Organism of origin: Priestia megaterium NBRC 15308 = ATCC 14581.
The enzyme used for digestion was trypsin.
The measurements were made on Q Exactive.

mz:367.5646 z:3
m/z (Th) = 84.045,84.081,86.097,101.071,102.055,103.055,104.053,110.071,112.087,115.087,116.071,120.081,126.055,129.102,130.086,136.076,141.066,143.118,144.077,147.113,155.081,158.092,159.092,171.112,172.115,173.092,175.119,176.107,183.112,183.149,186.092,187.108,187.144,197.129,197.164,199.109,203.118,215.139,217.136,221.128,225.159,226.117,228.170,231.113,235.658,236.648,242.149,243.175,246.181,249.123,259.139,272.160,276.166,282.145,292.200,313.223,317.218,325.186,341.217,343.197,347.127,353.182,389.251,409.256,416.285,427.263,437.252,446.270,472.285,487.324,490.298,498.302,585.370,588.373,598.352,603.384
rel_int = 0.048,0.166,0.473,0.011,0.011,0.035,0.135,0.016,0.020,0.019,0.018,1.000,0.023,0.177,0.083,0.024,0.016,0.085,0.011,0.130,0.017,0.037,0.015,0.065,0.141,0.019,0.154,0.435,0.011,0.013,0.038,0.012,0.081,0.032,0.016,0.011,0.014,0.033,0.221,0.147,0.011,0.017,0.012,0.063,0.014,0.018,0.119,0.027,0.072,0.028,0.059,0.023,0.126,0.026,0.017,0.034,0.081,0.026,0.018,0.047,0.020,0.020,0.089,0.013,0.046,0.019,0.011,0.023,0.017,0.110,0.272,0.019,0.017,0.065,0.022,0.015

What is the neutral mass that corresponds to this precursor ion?
1099.672 Da; that is (m/z − 1.00728) times 3.

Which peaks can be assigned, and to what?
175.119: y1
276.166: y2
389.251: y3
490.298: y4
603.384: y5
427.263: b4
498.302: b5
259.139: y2-NH3
472.285: y4-H2O
236.648: y4-H2O++
585.370: y5-H2O
409.256: b4-H2O
158.092: a2
313.223: internal KLA
84.081: immonium K-NH3
86.097: immonium L/I
112.087: immonium R-NH3

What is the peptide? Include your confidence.
ANKLAITLTR (confidence 0.99)

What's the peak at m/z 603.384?
The peak at m/z 603.384 comes from y5, that is, the last 5 residues (ITLTR), charge 1+.